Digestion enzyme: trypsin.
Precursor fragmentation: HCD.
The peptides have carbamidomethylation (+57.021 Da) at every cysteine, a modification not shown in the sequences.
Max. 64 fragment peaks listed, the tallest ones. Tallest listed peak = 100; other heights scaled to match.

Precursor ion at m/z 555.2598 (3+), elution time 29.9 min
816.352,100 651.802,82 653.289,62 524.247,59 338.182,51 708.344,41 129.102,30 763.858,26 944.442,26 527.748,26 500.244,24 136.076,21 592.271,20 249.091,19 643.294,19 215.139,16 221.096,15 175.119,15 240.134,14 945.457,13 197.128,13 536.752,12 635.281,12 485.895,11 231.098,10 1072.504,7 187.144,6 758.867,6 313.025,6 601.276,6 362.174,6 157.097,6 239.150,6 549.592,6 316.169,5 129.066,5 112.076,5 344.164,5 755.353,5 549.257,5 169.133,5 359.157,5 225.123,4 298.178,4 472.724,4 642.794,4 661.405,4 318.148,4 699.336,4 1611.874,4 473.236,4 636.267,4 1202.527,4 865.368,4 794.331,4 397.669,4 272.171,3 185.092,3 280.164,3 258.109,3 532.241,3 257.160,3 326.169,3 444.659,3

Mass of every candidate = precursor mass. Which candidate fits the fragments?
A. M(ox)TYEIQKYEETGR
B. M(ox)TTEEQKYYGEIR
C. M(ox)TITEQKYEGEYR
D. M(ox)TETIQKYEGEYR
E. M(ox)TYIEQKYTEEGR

C, which is M(ox)TITEQKYEGEYR.

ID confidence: 99%
Peaks accounted for: 136.076 [immonium Y], 175.119 [y1], 185.092 [b2-CH4SO], 187.144 [TI-CO internal], 197.128 [TI-H2O internal], 215.139 [TI internal], 221.096 [a2], 231.098 [TE internal], 249.091 [b2], 257.160 [QK internal], 258.109 [EQ internal], 298.178 [b3-CH4SO], 338.182 [y2], 344.164 [b3-H2O], 359.157 [TEQ internal], 362.174 [b3], 472.724 [y7++], 524.247 [y4], 527.748 [y8-H2O++], 536.752 [y8++], 549.257 [precursor-H2O+++], 549.592 [precursor-H2O+++ isotope], 601.276 [y9++], 635.281 [y5-H2O], 636.267 [y5-NH3], 642.794 [y10-H2O++], 643.294 [y10-NH3++], 651.802 [y10++], 653.289 [y5], 699.336 [y11-H2O++], 708.344 [y11++], 758.867 [y12++], 816.352 [y6], 944.442 [y7], 1072.504 [y8]